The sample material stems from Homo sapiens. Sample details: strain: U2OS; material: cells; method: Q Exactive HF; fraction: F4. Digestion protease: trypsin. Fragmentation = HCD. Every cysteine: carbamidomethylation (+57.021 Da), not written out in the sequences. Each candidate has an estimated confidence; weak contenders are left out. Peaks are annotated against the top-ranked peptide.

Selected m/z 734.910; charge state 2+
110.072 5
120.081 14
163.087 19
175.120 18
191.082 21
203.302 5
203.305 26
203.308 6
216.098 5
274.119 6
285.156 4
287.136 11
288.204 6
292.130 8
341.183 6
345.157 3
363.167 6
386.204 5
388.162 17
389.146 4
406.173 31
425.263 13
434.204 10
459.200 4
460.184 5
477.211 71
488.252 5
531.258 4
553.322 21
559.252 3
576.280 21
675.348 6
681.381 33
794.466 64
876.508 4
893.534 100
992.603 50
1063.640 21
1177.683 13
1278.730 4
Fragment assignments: y1 +R 175.120 | y2 +I 288.204 | y3 +H 425.263 | y4 +Q 553.322 | y5 +Q 681.381 | y6 +L 794.466 | y7 +V 893.534 | y8 +V 992.603 | y9 +A 1063.640 | y10 +N 1177.683 | y11 +T 1278.730 | b1 +[Carbamyl]-F 191.082 | b2 +T 292.130 | b3 +N 406.173 | b4 +A 477.211 | b5 +V 576.280 | b6 +V 675.348 | y7-NH3 876.508 | b2-H2O 274.119 | b3-H2O 388.162 | b3-NH3 389.146 | b4-H2O 459.200 | b4-NH3 460.184 | b5-NH3 559.252 | a1 163.087 | int(TN) 216.098 | int(NAV) 285.156 | int(TNA) 287.136 | int(TNAV) 386.204 | Imm-H 110.072 | Imm-F 120.081
Candidates, best first:
1) [Carbamyl]-FTNAVVLQQHIR: almost certain
Modifications: carbamylation on the N-terminus; Calculated monoisotopic mass: 1467.7946 Da; Explained intensity: 89%; Bonds covered: 11 of 11; Precursor neutral mass: 1467.805 Da